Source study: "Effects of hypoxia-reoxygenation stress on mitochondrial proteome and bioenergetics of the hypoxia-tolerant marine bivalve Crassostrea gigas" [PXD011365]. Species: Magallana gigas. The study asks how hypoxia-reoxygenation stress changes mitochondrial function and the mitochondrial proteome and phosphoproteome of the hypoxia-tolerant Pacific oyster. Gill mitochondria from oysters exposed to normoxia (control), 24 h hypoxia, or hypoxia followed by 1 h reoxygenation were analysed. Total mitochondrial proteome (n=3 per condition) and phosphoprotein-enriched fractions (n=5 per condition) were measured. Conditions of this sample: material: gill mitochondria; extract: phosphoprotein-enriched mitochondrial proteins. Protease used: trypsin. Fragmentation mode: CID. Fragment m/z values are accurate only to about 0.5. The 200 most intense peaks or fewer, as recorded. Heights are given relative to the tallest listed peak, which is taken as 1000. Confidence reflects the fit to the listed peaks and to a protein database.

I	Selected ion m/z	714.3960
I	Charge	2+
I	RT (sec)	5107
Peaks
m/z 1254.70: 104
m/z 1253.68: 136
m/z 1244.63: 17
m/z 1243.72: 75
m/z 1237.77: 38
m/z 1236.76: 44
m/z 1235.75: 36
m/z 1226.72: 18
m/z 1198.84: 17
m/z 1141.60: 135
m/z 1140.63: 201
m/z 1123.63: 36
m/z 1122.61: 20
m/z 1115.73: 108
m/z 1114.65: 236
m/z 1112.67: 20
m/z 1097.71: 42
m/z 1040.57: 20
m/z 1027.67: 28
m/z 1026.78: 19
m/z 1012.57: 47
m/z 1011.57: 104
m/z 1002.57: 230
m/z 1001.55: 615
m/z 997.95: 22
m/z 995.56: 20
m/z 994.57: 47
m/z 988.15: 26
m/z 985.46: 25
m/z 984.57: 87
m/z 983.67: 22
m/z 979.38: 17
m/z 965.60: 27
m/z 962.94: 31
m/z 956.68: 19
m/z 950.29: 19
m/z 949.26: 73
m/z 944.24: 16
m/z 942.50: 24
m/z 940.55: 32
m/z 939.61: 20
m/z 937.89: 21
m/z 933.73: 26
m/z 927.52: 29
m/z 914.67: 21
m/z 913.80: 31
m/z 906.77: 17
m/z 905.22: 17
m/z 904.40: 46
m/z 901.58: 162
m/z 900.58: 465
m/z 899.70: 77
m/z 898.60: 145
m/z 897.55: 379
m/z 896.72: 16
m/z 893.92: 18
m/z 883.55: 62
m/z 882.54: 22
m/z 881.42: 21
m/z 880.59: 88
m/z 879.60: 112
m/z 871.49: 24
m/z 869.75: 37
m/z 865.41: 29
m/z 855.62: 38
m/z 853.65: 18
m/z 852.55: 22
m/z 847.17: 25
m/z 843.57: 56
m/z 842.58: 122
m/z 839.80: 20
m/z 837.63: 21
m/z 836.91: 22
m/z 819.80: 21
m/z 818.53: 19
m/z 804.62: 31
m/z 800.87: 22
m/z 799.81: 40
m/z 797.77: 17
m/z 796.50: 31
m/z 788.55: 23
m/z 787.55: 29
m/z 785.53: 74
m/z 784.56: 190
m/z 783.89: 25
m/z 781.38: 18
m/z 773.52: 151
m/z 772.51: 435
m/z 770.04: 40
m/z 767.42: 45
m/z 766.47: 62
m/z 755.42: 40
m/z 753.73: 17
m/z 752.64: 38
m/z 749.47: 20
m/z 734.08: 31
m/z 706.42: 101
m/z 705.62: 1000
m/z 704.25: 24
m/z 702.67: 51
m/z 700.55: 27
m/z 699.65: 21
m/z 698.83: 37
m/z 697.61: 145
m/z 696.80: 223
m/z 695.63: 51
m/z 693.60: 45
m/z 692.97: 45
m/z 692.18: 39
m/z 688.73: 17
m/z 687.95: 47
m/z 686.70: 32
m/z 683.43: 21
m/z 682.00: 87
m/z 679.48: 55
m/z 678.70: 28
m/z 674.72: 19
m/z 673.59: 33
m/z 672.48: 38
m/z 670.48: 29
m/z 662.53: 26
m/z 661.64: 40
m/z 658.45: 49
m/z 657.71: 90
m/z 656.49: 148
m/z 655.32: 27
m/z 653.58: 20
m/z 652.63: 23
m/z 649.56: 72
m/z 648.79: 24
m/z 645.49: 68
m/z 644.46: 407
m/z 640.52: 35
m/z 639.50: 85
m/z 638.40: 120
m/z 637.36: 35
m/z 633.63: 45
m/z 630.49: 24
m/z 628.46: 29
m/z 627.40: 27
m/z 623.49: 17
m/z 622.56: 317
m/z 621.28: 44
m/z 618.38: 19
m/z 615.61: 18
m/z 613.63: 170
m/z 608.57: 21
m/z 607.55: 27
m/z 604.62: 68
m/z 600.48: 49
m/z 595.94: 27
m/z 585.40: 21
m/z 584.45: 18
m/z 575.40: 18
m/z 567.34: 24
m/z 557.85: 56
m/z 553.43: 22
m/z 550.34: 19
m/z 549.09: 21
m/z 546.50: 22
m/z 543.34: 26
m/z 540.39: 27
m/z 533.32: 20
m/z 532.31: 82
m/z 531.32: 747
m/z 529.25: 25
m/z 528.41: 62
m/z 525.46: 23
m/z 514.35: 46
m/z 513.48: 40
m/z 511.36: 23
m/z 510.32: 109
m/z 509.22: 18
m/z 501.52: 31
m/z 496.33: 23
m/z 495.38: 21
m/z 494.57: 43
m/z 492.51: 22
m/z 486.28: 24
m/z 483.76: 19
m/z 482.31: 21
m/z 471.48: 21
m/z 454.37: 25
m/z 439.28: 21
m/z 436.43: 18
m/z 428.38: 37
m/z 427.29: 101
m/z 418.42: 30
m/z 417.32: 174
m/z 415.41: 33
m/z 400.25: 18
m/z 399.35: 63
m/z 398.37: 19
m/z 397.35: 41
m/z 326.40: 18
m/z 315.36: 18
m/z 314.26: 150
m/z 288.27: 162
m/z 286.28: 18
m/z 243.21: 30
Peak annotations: 288.27: y_2; 417.32: y_3; 531.32: y_4; 644.46: y_5; 772.51: y_6; 900.58: y_7; 1001.55: y_8; 1114.65: y_9; 1243.72: y_10; 622.56: y_10^2; 314.26: b_3; 427.29: b_4; 528.41: b_5; 656.49: b_6; 784.56: b_7; 897.55: b_8; 1011.57: b_9; 1140.63: b_10; 1253.68: b_11; 514.35: y_4-17; 755.42: y_6-17; 882.54: y_7-18; 883.55: y_7-17; 984.57: y_8-17; 1097.71: y_9-17; 510.32: b_5-18; 638.40: b_6-18; 766.47: b_7-18; 879.60: b_8-18; 994.57: b_9-17; 1123.63: b_10-17; 1235.75: b_11-18; 1236.76: b_11-17; 705.62: p-18^2; 418.42: y_3+i; 428.38: b_4+i; 511.36: b_5-18+i; 529.25: b_5+i; 532.31: y_4+i; 645.49: y_5+i; 773.52: y_6+i; 785.53: b_7+i; 898.60: b_8+i; 901.58: y_7+i; 985.46: y_8-17+i; 995.56: b_9-17+i; 1002.57: y_8+i; 1012.57: b_9+i; 1115.73: y_9+i; 1141.60: b_10+i; 1237.77: b_11-17+i; 1244.63: y_10+i; 1254.70: b_11+i
Top candidate: IAELTQQINELR - very strong
Chemical formula: C61H106N18O21 | Calculated mass: 1426.7780 Da | Mass error: -0.4 ppm | Share of listed intensity explained: 63% | Cleavages seen: 10 of 11 | Precursor neutral mass: 1426.777 Da